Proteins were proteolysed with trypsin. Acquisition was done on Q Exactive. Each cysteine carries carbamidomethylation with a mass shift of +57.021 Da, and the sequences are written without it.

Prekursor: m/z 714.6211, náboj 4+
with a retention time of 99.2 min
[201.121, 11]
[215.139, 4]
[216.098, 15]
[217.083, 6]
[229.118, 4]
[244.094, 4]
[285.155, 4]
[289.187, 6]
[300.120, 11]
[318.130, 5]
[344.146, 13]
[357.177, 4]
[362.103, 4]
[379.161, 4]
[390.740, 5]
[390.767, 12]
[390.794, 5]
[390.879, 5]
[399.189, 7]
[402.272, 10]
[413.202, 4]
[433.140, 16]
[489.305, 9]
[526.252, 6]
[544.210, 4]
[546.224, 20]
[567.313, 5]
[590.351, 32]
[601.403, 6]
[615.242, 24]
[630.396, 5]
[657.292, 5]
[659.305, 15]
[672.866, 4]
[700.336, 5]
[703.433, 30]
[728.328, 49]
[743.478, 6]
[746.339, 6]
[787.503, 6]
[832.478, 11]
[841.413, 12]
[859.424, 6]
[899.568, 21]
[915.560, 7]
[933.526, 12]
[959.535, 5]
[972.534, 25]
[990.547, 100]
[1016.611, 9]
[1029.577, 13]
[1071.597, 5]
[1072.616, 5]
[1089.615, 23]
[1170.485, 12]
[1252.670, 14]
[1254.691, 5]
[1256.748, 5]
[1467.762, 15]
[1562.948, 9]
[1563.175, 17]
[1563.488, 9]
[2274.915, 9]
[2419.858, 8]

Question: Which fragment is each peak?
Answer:
y10	990.547
b7-H2O	728.328
y6	590.351
y7	703.433
y10-H2O	972.534
y11	1089.615
b5	546.224
int DDMA	433.140
b6	659.305
y14	1467.762
int SQ	216.098
y12	1252.670
b3	344.146
b8-H2O	841.413
y9	933.526
a2	201.121
y8	832.478
int SET-H2O	300.120
y4	402.272
y5	489.305
b7	746.339
y3	289.187
b8	859.424
int SE	217.083
y11-H2O	1071.597
int SET	318.130
int TI	215.139
int SQY	379.161
int DDM	362.103
b2	229.118

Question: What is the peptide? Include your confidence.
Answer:
1) IDDMALSIVSETISQYVGTELTSLAAK [0.99]